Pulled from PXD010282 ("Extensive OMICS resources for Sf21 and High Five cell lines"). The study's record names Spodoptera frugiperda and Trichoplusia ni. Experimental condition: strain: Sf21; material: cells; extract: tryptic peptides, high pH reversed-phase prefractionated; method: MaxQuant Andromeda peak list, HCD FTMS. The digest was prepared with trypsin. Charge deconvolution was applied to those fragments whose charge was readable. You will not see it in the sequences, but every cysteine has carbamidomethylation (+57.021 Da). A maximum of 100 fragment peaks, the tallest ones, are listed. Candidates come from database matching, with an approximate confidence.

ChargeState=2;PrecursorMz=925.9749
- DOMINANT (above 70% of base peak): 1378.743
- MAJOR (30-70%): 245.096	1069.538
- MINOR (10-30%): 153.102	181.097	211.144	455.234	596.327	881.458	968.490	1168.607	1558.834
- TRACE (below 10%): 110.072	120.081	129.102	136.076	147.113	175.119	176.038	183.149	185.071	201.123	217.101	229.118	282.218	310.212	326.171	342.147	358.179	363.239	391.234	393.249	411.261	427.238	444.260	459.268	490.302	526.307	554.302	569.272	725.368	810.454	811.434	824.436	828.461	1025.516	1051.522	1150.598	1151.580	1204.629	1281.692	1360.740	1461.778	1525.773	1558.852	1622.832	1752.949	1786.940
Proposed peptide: DIPM(+15.99)PLVTSGVEHGNLR 99%
Formula: C79H131N23O26S; Monoisotopic mass: 1849.9356 Da; Precursor error: -0.2 ppm; Share of listed intensity explained: 83%; Cleavages seen: 13 of 16; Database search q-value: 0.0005; Measured neutral mass: 1849.935 Da; Order not fixed by the main ion series: D1-I2, G14-L16
Annotation: y1 at 175.12; y4 at 459.27; y5 at 596.33; y6 at 725.37; y7 at 824.44; y8 at 881.46; y9 at 968.49; y10 at 1069.54; y11 at 1168.61; y12 at 1281.69; y13 at 1378.74; y14 at 1525.77; y15 at 1622.83; b2 at 229.12; b3 at 326.17; y10-H2O at 1051.52; y11-H2O at 1150.60; y11-NH3 at 1151.58; y13-H2O at 1360.74; y14-CH4SO at 1461.78; y15-CH4SO at 1558.83; a2 at 201.12; internal IP-CO at 183.15; internal IP at 211.14; internal PM(+15.99)-CO at 217.10; internal PM(+15.99) at 245.10; internal PLV at 310.21; internal PM(+15.99)P at 342.15; internal IPM(+15.99) at 358.18; internal PLVT at 411.26; internal IPM(+15.99)P at 455.23; internal PM(+15.99)PLV at 554.30; immonium H at 110.07